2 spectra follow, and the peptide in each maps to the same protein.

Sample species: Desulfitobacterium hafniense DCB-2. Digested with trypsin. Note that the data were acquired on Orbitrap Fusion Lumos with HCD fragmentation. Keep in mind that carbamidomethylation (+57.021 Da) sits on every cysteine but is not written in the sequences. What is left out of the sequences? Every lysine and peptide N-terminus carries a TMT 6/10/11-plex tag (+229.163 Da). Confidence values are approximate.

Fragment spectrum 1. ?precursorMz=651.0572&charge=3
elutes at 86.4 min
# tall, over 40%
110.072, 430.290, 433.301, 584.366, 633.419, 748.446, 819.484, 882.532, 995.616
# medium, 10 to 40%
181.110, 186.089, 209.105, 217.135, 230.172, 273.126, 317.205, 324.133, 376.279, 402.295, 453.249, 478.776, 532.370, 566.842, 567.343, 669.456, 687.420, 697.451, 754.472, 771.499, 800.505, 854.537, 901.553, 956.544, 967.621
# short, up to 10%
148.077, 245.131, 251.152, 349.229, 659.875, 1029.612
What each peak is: 376.279 y1 +K | 433.301 y2 +G | 532.370 y3 +V | 633.419 y4 +T | 748.446 y5 +D | 819.484 y6 +A | 956.544 y7 +H | 478.776 y7++ | 317.205 b1 +S | 430.290 b2 +L | 584.366 b4 +PG | 697.451 b5 +L | 754.472 b6 +G | 882.532 b7 +Q | 995.616 b8 +I | 566.842 b9++ +H | 659.875 b11++ +AD | 402.295 a2 | 669.456 a5 | 854.537 a7 | 967.621 a8 | 181.110 HA-CO internal | 186.089 GQ internal | 209.105 HA internal | 251.152 IH internal | 324.133 HAD internal | 453.249 PGLGQ internal | 110.072 Imm-H | 230.172 tag ion | 567.343 b9++ 13C
Putative IDs:
* SLPGLGQIHADTVGK, probability 0.99

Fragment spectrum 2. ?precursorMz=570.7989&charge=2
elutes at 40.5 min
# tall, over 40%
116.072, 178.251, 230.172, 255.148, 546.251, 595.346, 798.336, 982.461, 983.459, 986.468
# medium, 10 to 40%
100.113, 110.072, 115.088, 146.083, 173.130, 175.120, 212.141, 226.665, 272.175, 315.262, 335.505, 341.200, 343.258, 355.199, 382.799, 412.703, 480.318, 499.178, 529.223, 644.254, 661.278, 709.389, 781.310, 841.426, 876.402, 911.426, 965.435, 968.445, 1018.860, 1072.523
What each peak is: 175.120 y1 +R | 272.175 y2 +P | 546.251 y4 +NC | 661.278 y5 +D | 798.336 y6 +H | 343.258 b1 +L | 480.318 b2 +H | 595.346 b3 +D | 709.389 b4 +N | 355.199 b4++ | 255.148 y2-NH3 | 529.223 y4-NH3 | 644.254 y5-NH3 | 781.310 y6-NH3 | 315.262 a1 | 110.072 Imm-H | 230.172 tag ion
Putative IDs:
* LHDNCPR, probability 0.99

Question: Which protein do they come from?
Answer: Hydrogenase (NiFe) small subunit HydA (Dhaf_2743, B8FWF7).

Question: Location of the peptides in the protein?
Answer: LHDNCPR (229-235), SLPGLGQIHADTVGK (314-328).

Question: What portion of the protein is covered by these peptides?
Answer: They cover 6% of the protein, 22 of its 362 residues.